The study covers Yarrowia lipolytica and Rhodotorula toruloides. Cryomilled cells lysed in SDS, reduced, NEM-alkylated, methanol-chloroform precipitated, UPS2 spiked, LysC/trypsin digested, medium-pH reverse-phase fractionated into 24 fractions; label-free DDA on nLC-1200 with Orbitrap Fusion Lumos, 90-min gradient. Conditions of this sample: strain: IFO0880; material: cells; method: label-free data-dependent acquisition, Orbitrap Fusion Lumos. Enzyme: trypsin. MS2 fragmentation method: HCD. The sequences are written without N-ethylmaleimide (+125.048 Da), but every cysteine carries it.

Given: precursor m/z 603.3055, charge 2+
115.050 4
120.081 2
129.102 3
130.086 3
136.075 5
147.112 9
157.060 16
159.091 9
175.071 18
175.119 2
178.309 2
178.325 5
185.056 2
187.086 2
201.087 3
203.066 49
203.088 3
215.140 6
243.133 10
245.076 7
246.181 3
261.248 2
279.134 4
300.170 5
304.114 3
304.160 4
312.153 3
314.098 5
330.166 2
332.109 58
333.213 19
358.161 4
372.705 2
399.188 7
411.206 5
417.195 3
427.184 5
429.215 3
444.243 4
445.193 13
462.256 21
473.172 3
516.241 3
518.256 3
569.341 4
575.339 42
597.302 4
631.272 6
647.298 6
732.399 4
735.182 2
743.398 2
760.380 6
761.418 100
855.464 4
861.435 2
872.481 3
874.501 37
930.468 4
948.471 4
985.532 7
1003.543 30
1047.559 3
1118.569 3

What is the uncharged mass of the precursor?
The expression (m/z − 1.00728) × 2 evaluates to 1204.596 Da.

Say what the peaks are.
147.112 y1 +K
246.181 y2 +V
333.213 y3 +S
462.256 y4 +E
575.339 y5 +L
761.418 y6 +W
874.501 y7 +L
1003.543 y8 +E
1118.569 y9 +D
203.066 b2 +SD
332.109 b3 +E
445.193 b4 +L
631.272 b5 +W
129.102 y1-H2O
130.086 y1-NH3
444.243 y4-H2O
985.532 y8-H2O
185.056 b2-H2O
314.098 b3-H2O
427.184 b4-H2O
175.071 a2
304.114 a3
417.195 a4
215.140 EL-CO internal
243.133 EL internal
245.076 DE internal
300.170 LW internal
312.153 LES-H2O internal
330.166 LES internal
358.161 DEL internal
429.215 ELW internal
516.241 WLES internal
159.091 Imm-W

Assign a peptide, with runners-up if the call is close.
1) SDELWLESVK | 0.99

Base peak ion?
m/z 761.418 is assigned as y6, that is, the last 6 residues (WLESVK), charge 1+.

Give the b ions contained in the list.
b2, b3, b4 and b5.

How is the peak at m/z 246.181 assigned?
m/z 246.181 corresponds to y2, i.e. the last 2 residues (VK), charge 1+.

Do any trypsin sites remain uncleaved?
None were missed.